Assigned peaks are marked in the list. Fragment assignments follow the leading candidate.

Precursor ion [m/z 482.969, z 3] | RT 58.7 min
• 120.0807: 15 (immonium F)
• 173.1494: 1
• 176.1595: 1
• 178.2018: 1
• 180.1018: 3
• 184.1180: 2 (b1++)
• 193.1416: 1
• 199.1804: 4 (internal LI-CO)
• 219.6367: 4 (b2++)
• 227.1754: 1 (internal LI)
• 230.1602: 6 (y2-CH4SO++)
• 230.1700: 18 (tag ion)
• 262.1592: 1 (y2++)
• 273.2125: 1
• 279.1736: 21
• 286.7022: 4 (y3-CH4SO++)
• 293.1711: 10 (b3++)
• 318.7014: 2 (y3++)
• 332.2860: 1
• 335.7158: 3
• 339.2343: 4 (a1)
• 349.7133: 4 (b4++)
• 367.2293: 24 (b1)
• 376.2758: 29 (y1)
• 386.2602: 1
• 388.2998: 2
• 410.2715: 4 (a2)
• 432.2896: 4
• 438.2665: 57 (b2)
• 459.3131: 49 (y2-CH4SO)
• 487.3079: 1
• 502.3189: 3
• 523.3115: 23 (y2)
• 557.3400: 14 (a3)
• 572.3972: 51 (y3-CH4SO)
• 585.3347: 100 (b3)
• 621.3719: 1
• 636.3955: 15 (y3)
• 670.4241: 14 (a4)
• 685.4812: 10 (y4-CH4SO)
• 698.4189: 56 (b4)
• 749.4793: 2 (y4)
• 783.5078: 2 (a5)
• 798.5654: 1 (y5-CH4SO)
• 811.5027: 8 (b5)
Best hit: (tmt)-HAFLILM(ox)K(tmt), 0.99
Calculated monoisotopic mass: 1445.8834 Da
Explained intensity: 92%
Cleavages seen: 7 of 7
Measured neutral mass: 1445.885 Da
Order taken from the database: none

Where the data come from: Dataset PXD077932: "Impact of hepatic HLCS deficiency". Material from Mus musculus was analysed. Recorded for this sample: run type: fraction series; material: liver; genotype: Hlcs floxed; time: 24 h fasted; tmt mix: eGFP-injected control and iCre-injected Hlcs liver knockout; fraction: 24. The peptides come from proteins digested with trypsin. Spectra from Orbitrap Fusion Lumos, fragmentation method HCD.